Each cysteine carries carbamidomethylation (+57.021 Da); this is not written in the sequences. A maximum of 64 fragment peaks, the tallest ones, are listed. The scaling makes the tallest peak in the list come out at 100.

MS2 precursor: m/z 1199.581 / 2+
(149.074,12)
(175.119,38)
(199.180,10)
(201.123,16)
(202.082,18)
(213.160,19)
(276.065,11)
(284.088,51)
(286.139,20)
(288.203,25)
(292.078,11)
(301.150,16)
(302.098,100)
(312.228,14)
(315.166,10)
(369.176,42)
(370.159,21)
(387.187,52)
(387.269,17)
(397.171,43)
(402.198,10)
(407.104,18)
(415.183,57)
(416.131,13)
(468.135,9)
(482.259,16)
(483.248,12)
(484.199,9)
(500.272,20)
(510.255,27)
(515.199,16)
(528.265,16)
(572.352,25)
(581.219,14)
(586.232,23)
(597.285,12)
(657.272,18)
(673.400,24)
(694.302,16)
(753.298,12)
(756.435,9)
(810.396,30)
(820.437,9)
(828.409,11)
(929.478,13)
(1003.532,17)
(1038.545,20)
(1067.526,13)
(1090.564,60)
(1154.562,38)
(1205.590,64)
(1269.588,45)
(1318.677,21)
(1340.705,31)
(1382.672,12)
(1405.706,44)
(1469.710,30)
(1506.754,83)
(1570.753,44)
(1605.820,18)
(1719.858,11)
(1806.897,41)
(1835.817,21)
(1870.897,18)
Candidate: EGDLISNVTSIDSGW[Trp->Kynurenin]M[Oxidation]TGQVLR (prob. 90%)
Mods: oxidation to kynurenine on W15 and oxidation on M16 | Molecular formula: C100H164N28O38S | Bond coverage: 15 of 21 | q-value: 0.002 | Observed mass: 2397.147 Da
Assignments:
(149.074,12) (unassigned)
(175.119,38) (y1)
(199.180,10) (unassigned)
(201.123,16) (int IS)
(202.082,18) (int SN)
(213.160,19) (int VL)
(276.065,11) (unassigned)
(284.088,51) (b3-H2O)
(286.139,20) (int GDL)
(288.203,25) (y2)
(292.078,11) (unassigned)
(301.150,16) (int SNV)
(302.098,100) (b3)
(312.228,14) (unassigned)
(315.166,10) (int ISN)
(369.176,42) (unassigned)
(370.159,21) (unassigned)
(387.187,52) (a4)
(387.269,17) (y3)
(397.171,43) (b4-H2O)
(402.198,10) (int SNVT)
(407.104,18) (unassigned)
(415.183,57) (b4)
(416.131,13) (unassigned)
(468.135,9) (unassigned)
(482.259,16) (unassigned)
(483.248,12) (unassigned)
(484.199,9) (unassigned)
(500.272,20) (a5)
(510.255,27) (b5-H2O)
(515.199,16) (unassigned)
(528.265,16) (b5)
(572.352,25) (y5)
(581.219,14) (unassigned)
(586.232,23) (unassigned)
(597.285,12) (b6-H2O)
(657.272,18) (unassigned)
(673.400,24) (y6)
(694.302,16) (unassigned)
(753.298,12) (unassigned)
(756.435,9) (y7-CH4SO)
(810.396,30) (b8-H2O)
(820.437,9) (y7)
(828.409,11) (b8)
(929.478,13) (unassigned)
(1003.532,17) (y9-CH4SO)
(1038.545,20) (unassigned)
(1067.526,13) (y9)
(1090.564,60) (y10-CH4SO)
(1154.562,38) (y10)
(1205.590,64) (y11-CH4SO)
(1269.588,45) (y11)
(1318.677,21) (y12-CH4SO)
(1340.705,31) (unassigned)
(1382.672,12) (y12)
(1405.706,44) (y13-CH4SO)
(1469.710,30) (y13)
(1506.754,83) (y14-CH4SO)
(1570.753,44) (y14)
(1605.820,18) (y15-CH4SO)
(1719.858,11) (y16-CH4SO)
(1806.897,41) (y17-CH4SO)
(1835.817,21) (unassigned)
(1870.897,18) (y17)

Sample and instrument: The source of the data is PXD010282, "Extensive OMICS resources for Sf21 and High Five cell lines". Organisms in this study: Spodoptera frugiperda and Trichoplusia ni. Sample details: strain: Sf21; material: cells; extract: tryptic peptides, high pH reversed-phase prefractionated; method: MaxQuant Andromeda peak list, HCD FTMS. The peptides come from proteins digested with trypsin. The software merged each recognised isotope cluster into one peak at charge 1.